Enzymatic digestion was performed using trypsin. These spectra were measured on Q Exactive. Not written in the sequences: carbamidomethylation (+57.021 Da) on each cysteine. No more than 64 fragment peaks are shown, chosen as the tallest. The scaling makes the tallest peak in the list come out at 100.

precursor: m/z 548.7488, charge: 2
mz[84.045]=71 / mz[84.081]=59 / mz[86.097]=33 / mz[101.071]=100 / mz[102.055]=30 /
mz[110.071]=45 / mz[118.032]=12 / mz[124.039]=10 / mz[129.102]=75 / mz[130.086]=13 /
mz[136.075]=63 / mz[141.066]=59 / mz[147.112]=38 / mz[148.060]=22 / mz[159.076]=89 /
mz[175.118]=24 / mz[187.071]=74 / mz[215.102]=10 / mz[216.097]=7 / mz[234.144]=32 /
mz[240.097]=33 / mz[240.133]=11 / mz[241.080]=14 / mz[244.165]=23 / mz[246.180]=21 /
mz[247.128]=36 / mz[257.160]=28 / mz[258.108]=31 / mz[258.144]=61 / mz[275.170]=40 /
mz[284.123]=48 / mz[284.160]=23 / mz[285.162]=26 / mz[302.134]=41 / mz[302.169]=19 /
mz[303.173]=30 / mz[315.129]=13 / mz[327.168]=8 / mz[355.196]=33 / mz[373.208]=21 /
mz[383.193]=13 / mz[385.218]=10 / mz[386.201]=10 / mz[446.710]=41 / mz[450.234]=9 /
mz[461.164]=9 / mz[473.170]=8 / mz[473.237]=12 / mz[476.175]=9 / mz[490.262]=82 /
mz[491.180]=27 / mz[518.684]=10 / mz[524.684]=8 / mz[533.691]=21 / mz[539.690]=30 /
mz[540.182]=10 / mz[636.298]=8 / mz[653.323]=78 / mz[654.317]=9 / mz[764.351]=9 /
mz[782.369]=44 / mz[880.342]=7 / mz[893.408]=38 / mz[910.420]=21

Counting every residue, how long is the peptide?
It has 9 residues.

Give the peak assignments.
101.071	Q immonium
159.076	a(2)
490.262	y(4)
653.323	y(5)
129.102	y(1)-H2O
187.071	b(2)
84.045	E-H2O immonium
136.075	Y immonium
258.144	y(2)-NH3
84.081	K-NH3 immonium
782.369	y(6)
446.710	y(7)-H2O 2+
275.170	y(2)
147.112	y(1)
893.408	y(7)-NH3
102.055	E immonium
257.160	y(2)-H2O
910.420	y(7)
315.129	b(3)
130.086	y(1)-NH3
473.237	y(4)-NH3
385.218	y(3)-H2O
386.201	y(3)-NH3
764.351	y(6)-H2O
636.298	y(5)-NH3
327.168	y(5) 2+

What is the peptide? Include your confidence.
GEQEYSQQK [very strong]

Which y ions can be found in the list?
y1, y2, y4, y5, y6 and y7.

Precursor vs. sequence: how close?
Since the calculated m/z is 548.7489, the error works out to -0.2 ppm.